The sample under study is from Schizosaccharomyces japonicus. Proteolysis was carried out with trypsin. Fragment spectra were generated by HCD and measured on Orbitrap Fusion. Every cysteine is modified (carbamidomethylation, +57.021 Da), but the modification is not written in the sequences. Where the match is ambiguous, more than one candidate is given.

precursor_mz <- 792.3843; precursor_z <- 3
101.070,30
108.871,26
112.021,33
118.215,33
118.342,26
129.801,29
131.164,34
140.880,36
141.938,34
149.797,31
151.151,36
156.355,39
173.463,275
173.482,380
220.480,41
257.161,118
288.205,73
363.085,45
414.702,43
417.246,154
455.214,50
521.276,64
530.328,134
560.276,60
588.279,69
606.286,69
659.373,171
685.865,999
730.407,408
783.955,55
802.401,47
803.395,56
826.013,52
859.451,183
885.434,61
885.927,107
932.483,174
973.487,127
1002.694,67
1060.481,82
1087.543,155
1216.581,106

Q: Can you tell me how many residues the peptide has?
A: Number of residues: 22.

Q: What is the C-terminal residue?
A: Arginine (R)

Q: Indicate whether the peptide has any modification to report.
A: No modification to report.

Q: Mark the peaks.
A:
  288.21 y2+
  417.25 y3+
  530.33 y4+
  659.37 y5+
  730.41 y6+
  859.45 y7+
  973.49 y8+
  1087.54 y9+
  1216.58 y10+
  885.43 y15++
  606.29 b7+
  802.40 b9+
  1060.48 b11+
  588.28 b7-H2O+
  101.07 a2+
  455.21 int PVEE

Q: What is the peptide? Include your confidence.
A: GAGVSFSPVEEVENNEAEIELR - 99%

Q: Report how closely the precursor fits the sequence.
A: theoretical_mz=792.3836; error=+0.9 ppm.

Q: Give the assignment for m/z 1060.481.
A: m/z 1060.481 = b11+; the first 11 residues (GAGVSFSPVEE), charge 1+.

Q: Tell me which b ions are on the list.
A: b7, b9 and b11.

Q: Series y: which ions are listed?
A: y2, y3, y4, y5, y6, y7, y8, y9, y10 and y15.